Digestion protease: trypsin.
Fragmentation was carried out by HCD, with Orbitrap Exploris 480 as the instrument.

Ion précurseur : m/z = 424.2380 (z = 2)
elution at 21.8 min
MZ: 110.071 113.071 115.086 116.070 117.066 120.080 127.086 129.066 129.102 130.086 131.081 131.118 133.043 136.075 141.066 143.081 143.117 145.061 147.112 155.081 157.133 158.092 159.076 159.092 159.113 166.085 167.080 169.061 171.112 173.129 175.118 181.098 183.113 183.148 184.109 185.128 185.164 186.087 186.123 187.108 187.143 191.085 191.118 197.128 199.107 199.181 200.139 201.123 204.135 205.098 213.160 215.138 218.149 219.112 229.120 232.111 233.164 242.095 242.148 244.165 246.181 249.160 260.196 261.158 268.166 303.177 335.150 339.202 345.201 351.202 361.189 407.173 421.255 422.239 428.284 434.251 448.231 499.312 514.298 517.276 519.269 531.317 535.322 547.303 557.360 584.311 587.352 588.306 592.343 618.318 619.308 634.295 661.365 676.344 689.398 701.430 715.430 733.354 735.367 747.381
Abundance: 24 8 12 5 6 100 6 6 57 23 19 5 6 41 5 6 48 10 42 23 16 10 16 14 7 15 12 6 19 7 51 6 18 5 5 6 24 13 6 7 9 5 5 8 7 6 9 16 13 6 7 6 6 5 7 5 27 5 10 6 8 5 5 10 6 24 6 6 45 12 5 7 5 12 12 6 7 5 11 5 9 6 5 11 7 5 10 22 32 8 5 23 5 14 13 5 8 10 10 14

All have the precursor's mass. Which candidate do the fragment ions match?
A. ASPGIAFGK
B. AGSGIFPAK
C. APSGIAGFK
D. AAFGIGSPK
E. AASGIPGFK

A

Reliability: 99%
Explained peaks:
| m/z | ion |
|---|---|
| 120.080 | Imm-F |
| 129.102 | y1-H2O+ |
| 130.086 | y1-NH3+ |
| 131.081 | a2+ |
| 141.066 | b2-H2O+ |
| 147.112 | y1+ |
| 159.076 | b2+ |
| 186.123 | y2-H2O+ |
| 187.108 | y2-NH3+ |
| 204.135 | y2+ |
| 242.148 | int(GIA) |
| 268.166 | y5++ |
| 339.202 | int(PGIA) |
| 345.201 | y7++ |
| 351.202 | y3+ |
| 422.239 | y4+ |
| 535.322 | y5+ |
| 592.343 | y6+ |
| 689.398 | y7+ |